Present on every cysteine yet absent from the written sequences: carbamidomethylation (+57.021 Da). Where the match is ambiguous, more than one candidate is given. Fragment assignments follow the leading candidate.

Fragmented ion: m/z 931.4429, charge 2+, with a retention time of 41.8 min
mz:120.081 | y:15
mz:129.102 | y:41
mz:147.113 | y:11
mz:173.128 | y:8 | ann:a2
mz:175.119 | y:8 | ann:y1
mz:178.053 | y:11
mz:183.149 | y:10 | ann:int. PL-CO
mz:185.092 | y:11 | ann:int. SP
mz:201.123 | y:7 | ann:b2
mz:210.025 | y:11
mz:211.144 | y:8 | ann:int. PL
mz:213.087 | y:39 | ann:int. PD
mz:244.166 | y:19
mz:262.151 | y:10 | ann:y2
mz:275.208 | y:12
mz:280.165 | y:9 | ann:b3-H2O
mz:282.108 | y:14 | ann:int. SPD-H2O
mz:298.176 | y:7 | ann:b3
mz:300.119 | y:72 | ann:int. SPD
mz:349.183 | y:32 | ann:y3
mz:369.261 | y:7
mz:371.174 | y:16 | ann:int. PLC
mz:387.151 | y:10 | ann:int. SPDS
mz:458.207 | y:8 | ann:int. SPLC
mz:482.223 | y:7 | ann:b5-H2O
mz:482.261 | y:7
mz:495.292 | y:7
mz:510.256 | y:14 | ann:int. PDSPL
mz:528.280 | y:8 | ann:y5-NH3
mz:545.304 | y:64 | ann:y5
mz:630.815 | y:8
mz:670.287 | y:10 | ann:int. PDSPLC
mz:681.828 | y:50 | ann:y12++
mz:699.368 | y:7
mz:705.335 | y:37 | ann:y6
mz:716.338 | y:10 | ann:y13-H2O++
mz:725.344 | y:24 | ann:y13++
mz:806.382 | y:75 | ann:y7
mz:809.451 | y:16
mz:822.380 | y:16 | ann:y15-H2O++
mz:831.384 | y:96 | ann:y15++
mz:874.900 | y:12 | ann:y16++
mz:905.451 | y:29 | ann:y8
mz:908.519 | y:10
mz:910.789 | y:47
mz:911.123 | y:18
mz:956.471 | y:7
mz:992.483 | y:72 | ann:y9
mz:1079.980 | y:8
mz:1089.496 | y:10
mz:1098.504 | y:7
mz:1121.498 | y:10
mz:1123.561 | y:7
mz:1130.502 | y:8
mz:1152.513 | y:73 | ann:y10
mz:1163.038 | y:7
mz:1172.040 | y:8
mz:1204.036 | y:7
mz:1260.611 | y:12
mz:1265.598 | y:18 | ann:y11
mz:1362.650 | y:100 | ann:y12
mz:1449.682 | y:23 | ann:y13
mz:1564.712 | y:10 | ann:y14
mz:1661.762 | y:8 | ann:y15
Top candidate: LSPDSPLCSVTCPVSSR, 99%
Monoisotopic mass: 1860.8710 Da
Precursor mass error: +0.1 ppm
Explained intensity: 75%
Backbone bonds with an ion: 15 of 16
Protein: Zona pellucida sperm-binding protein 2 (ZP2, Q05996)
Position in protein: 623-639
Order not fixed by the main ion series: P13-V14

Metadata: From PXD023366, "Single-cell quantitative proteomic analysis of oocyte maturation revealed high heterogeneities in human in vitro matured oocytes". The analysed material came from Homo sapiens. Sample details: material: oocyte (single cell); time: germinal vesicle stage; treatment: none (immature). Digest: trypsin. The measurements used Q Exactive HF as the mass spectrometer and HCD for fragmentation.